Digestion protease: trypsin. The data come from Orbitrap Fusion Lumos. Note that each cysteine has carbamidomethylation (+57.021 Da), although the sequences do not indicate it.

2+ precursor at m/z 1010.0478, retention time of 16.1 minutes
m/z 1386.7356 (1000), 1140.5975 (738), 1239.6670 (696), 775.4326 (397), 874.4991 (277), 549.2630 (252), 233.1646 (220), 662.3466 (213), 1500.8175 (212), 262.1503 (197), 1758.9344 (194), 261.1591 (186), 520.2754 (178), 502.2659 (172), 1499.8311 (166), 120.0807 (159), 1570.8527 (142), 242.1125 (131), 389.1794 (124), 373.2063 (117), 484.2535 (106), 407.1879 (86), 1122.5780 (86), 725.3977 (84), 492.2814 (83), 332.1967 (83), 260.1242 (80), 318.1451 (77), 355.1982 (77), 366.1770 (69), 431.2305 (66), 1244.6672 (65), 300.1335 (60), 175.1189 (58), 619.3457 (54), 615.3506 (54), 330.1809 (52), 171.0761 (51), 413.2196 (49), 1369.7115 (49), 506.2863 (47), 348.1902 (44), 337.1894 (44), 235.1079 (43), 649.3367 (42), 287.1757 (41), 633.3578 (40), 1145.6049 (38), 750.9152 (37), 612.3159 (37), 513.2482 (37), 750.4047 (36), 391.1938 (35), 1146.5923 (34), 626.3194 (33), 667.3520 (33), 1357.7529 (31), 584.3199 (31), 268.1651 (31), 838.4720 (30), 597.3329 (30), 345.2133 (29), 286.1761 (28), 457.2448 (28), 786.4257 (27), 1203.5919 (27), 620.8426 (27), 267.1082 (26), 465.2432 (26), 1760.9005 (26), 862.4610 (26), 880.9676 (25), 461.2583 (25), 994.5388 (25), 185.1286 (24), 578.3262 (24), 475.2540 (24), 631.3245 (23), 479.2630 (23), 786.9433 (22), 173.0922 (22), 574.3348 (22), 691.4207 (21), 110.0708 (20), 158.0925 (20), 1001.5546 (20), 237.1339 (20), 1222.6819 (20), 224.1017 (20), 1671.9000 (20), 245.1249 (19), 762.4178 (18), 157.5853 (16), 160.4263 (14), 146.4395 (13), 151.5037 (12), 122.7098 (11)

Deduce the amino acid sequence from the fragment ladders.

The precursor, m/z 1010.0478 with charge state 2+, has neutral mass 2018.081 Da.

y series, C-terminal residue first, counted from water plus a proton (19.018):
y1 175.1189: +156.1011 = R
y2 262.1503: +87.0314 = S
y3 391.1938: +129.0435 = E
y5 549.2630: +158.0692 = tentatively A + S, or G + T, order unknown
y6 662.3466: +113.0836 = L/I
y7 775.4326: +113.0860 = L/I
y8 874.4991: +99.0665 = V
y10 1140.5975: +266.0984 = tentatively E + H, order unknown
y11 1239.6670: +99.0695 = V
y12 1386.7356: +147.0686 = F
y13 1499.8311: +113.0955 = L/I
y14 1570.8527: +71.0216 = A
y15 1671.9000: +101.0473 = T
y16 1758.9344: +87.0344 = S
MH+ - last y ion: 260.15 = tentatively F + L/I, order unknown

The b ions, taken from the N-terminus, build up from a proton (1.007):
b2 261.1591: +260.1518 = tentatively F + L/I, order unknown
b3 348.1902: +87.0311 = S
b5 520.2754: +172.0852 = tentatively A + T, order unknown
b6 633.3578: +113.0824 = L/I
b(n) 1145.6049: +512.2471 = a gap that this step does not resolve
b(n) 1244.6672: +99.0623 = V
b(n) 1357.7529: +113.0857 = L/I

Sequence with mass gaps: (260.1518 Da)STALFV(266.0984 Da)VLL(158.0692 Da)ESR. Each L may be isoleucine.

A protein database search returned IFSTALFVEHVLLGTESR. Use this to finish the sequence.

260.1518: IF, 260.152 by calculation
266.0984: EH, 266.102 by calculation
158.0692: GT, 158.069 by calculation
The peptide's calculated mass is 2018.084 Da.

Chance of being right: 0.99
Assignments: 1386.74: y12 | 1140.60: y10 | 1239.67: y11 | 775.43: y7 | 874.50: y8 | 549.26: y5 | 233.16: a2 | 662.35: y6 | 262.15: y2 | 1758.93: y16 | 261.16: b2 | 520.28: b5 | 502.27: b5-H2O | 1499.83: y13 | 120.08: imm. F | 1570.85: y14 | 242.11: internal STA-H2O | 373.21: internal STAL | 1122.58: y10-H2O | 492.28: a5 | 332.20: internal ALF | 260.12: internal STA | 366.18: internal VEH | 431.23: b4-H2O | 1244.67: b11 | 175.12: y1 | 615.35: b6-H2O | 330.18: b3-H2O | 1369.71: y12-NH3 | 506.29: y9^2 | 348.19: b3 | 235.11: internal FS | 633.36: b6 | 1145.60: b10 | 513.25: internal FVEH | 750.40: y13^2 | 391.19: y3 | 1357.75: b12 | 268.17: internal TAL-H2O | 286.18: internal TAL | 267.11: internal EH | 465.24: internal VEHV | 994.54: y9-NH3 | 185.13: internal AL | 479.26: internal EHVL | 173.09: internal TA | 110.07: imm. H | 158.09: y1-NH3 | 237.13: internal HV | 1671.90: y15 | 245.12: y2-NH3 | 762.42: b7-H2O